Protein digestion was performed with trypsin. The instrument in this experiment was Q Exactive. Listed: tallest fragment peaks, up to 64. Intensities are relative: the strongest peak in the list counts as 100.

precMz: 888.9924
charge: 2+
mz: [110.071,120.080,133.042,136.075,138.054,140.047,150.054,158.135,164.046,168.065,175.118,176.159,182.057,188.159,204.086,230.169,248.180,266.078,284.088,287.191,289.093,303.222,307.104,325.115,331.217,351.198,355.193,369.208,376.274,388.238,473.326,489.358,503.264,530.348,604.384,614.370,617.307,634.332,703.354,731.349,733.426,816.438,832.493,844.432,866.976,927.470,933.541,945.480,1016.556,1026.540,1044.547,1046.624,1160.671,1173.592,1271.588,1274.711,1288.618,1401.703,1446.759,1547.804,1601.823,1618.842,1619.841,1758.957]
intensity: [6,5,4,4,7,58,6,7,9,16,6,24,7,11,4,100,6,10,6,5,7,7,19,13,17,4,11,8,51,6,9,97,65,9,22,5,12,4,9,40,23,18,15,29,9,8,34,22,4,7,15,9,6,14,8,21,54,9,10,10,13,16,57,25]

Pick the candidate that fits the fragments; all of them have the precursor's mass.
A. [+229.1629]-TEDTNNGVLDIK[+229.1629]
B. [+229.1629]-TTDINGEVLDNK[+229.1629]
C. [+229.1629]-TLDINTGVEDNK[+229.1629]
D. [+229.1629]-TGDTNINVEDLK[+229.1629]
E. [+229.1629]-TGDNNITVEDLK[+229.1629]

Choice E, [+229.1629]-TGDNNITVEDLK[+229.1629]. Match counts for b and y ions: 8 for A, 4 for B, 4 for C, 15 for D and 21 for E.

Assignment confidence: 99%
Matched peaks: 230.169 intact tag, 303.222 a1+, 331.217 b1+, 376.274 y1+, 388.238 b2+, 489.358 y2+, 503.264 b3+, 604.384 y3+, 617.307 b4+, 703.354 a5+, 731.349 b5+, 733.426 y4+, 816.438 a6+, 832.493 y5+, 844.432 b6+, 927.470 b7-H2O+, 933.541 y6+, 945.480 b7+, 1016.556 a8+, 1026.540 b8-H2O+, 1044.547 b8+, 1046.624 y7+, 1160.671 y8+, 1173.592 b9+, 1271.588 b10-NH3+, 1274.711 y9+, 1288.618 b10+, 1401.703 b11+, 1446.759 y11+